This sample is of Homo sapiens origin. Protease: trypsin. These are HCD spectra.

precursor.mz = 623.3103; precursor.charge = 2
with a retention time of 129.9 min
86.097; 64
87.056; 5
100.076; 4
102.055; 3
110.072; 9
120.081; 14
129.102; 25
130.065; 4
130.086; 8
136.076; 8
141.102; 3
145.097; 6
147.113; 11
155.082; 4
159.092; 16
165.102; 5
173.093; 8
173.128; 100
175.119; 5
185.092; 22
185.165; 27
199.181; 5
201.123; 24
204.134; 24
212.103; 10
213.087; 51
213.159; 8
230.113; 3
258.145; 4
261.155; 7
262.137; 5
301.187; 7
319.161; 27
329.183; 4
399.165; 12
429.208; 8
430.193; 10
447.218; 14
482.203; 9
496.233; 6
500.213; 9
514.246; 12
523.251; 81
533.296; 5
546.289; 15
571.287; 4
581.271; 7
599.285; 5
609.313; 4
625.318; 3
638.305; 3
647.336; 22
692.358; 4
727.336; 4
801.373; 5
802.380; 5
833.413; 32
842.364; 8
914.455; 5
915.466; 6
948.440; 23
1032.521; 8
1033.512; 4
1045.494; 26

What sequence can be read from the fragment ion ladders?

The neutral mass is 1244.606 Da for the 2+ precursor at m/z 623.3103.

Start at 19.018 (water plus a proton) and follow the y series from the C-terminus:
y1 147.113: +128.095 = K
y2 204.134: +57.021 = G
y3 319.161: +115.027 = tentatively D
y4 447.218: +128.057 = Q
y5 546.289: +99.071 = V
y6 647.336: +101.047 = T
y7 833.413: +186.077 = W
y8 948.440: +115.027 = D
y9 1045.494: +97.054 = P
Whole peptide (MH+) minus the last y ion: 200.12 = maybe L/I + S, or T + V; order not shown

b series, reading in from the N-terminus, initial value a proton (1.007):
b2 201.123: +200.116 = maybe L/I + S, or T + V; order not shown
b? 599.285: +398.162 = a gap of unknown composition

These steps get as far as <200.116>PDWTVQ<115.027>GK, leaving the gaps open.

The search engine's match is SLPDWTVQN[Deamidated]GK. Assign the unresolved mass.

SL weighs 200.116, for the gap of 200.116.
N[Deamidated] weighs 115.027, for the gap of 115.027.
The whole peptide comes to 1244.604 Da, against 1244.606 measured.

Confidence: 99%
Marked peaks: {"Imm-L/I": 86.10, "y1-H2O": 129.10, "y1-NH3": 130.09, "y1": 147.11, "Imm-W": 159.09, "a2": 173.13, "internal PD-CO": 185.09, "b2": 201.12, "y2": 204.13, "internal PD": 213.09, "y3": 319.16, "internal TVQ": 329.18, "internal PDW": 399.17, "y4-H2O": 429.21, "y4-NH3": 430.19, "y4": 447.22, "internal PDWT": 500.21, "y9-H2O++": 514.25, "y9++": 523.25, "y5": 546.29, "a5": 571.29, "b5-H2O": 581.27, "b5": 599.29, "y6": 647.34, "internal PDWTVQ": 727.34, "y7": 833.41, "y8": 948.44, "y9": 1045.49}